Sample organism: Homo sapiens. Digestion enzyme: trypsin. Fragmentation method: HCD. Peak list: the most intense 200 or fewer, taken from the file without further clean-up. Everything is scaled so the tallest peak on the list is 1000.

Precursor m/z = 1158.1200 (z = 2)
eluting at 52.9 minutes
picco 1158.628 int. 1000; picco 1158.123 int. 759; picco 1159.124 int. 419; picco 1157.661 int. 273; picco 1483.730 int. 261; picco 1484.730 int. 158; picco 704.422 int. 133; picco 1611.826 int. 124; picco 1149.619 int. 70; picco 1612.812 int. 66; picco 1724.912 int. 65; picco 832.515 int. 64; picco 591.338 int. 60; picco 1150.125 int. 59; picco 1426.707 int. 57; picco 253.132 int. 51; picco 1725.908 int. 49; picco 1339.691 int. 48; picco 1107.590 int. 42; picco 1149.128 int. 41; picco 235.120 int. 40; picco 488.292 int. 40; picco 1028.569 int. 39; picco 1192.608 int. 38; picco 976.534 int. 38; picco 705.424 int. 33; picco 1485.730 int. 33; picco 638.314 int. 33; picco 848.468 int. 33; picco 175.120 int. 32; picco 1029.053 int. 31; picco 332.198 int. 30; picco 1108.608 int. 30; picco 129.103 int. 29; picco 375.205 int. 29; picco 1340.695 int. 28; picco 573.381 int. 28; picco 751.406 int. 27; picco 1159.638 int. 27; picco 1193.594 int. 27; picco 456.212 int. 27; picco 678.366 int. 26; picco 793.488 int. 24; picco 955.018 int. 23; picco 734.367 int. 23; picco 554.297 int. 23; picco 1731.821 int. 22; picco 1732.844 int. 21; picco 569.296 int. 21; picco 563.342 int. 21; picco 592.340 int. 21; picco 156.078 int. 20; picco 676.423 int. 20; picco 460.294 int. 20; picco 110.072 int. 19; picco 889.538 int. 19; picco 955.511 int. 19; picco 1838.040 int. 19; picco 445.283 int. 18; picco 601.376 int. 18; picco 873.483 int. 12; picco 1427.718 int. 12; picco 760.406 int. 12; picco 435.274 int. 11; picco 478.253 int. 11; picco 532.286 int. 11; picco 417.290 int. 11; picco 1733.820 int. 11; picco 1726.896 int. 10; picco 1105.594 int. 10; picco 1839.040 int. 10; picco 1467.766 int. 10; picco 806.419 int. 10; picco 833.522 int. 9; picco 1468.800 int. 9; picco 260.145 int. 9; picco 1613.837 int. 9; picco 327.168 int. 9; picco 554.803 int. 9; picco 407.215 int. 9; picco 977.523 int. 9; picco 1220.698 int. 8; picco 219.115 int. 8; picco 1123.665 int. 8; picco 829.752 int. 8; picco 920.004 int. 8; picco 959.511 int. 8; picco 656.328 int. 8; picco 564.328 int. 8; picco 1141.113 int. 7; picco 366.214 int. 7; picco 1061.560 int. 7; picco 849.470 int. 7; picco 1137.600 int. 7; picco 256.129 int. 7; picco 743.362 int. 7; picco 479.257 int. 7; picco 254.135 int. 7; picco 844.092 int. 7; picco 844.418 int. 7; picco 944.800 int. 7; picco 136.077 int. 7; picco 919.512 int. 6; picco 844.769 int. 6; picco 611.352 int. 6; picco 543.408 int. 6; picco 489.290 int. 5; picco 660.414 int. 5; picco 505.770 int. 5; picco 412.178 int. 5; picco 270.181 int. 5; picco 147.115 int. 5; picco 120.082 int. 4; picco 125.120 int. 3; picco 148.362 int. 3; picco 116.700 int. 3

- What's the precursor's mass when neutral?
  Result 2314.225 Da; calc: (m/z − 1.00728) × 2.

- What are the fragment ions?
  1158.628 parent++ 13C | 1158.123 parent++ | 1159.124 parent++ 13C2 | 1483.730 y13 | 1484.730 y13 13C | 704.422 b6 | 1611.826 y14 | 1149.619 parent-NH3++ | 1724.912 y15 | 832.515 b7 | 591.338 b5 | 1150.125 parent-NH3++ 13C | 1426.707 y12 | 1725.908 y15 13C | 1339.691 y11 | 1149.128 parent-H2O++ | 1192.608 y10 | 976.534 y8 | 705.424 b6 13C | 1485.730 y13 13C2 | 848.468 y7 | 175.120 y1 | 332.198 FAL internal | 1340.695 y11 13C | 678.366 y5 | 955.018 y17++ | 563.342 a5 | 592.340 b5 13C | 676.423 a6 | 460.294 KFAL internal | 889.538 b8 | 955.511 y17++ 13C | 445.283 FALL internal | 1427.718 y12 13C | 435.274 y3 | 478.253 b4 | 1467.766 b13 | 806.419 y14++ | 833.522 b7 13C | 260.145 b2 | 407.215 b3 | 219.115 FA internal | 959.511 y8-NH3 | 849.470 y7 13C | 479.257 b4 13C | 919.512 y16++ | 120.082 Imm-F

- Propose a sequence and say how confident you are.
  MKFALLKGSFSEQGINEFLR (confident, 99%)

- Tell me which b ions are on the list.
  b2, b3, b4, b5, b6, b7, b8 and b13.

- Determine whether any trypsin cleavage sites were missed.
  2; cleavage was missed after K2 and K7.

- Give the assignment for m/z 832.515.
  The peak at m/z 832.515 belongs to b7, i.e. the first 7 residues (MKFALLK), charge 1+.